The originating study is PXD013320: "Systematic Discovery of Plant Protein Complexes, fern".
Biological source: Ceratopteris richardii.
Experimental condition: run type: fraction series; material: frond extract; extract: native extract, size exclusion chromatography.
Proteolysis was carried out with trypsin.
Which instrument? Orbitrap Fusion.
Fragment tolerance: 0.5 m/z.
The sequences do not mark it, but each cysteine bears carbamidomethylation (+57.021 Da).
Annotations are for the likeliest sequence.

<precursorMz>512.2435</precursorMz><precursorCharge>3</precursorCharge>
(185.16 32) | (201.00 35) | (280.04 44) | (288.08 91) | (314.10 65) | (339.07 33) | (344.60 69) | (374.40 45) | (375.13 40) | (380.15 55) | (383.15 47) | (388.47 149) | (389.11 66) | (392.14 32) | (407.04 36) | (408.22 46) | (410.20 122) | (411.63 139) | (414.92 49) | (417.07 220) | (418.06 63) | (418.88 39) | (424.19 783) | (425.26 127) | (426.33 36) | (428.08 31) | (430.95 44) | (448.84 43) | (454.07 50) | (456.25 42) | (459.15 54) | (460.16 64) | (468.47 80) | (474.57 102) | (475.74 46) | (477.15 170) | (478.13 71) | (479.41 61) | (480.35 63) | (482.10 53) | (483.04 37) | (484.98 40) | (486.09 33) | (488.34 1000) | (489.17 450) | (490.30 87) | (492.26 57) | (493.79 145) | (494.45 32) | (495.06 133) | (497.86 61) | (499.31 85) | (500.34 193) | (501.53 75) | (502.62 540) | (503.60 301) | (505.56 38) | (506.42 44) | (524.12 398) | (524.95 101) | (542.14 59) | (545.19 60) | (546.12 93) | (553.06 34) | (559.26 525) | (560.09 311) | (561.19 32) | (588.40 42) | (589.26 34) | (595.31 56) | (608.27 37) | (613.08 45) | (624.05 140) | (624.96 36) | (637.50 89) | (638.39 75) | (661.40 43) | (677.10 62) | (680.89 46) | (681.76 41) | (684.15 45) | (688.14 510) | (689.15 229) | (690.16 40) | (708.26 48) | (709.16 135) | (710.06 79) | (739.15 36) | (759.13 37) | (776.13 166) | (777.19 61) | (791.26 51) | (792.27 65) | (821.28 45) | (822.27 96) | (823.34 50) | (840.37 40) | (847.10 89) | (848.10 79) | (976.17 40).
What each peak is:
288.08,y2
388.47,b6^2
417.07,y3
418.06,y3 M+1
424.19,b7^2
488.34,y4 or b8^2
524.12,b9^2
559.26,y5
624.05,b11^2
677.10,b5
688.14,y6
689.15,y6 M+1
776.13,b6
777.19,b6 M+1
847.10,b7
976.17,b8
Proposed sequence: DREEM(ox)VAEAAELR
ID confidence: 99%
Molecular formula: C61H103N19O25S | Precursor error: -0.4 ppm | Backbone bonds with an ion: 7 of 12 | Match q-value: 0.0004 | Source protein: Bis(5'-adenosyl)-triphosphatase (KP509_34G004100, A0A8T2QIH4) | Location: 148-160 | Organism: Ceratopteris richardii | Stretches of unproven order: D1-M5, L12-R13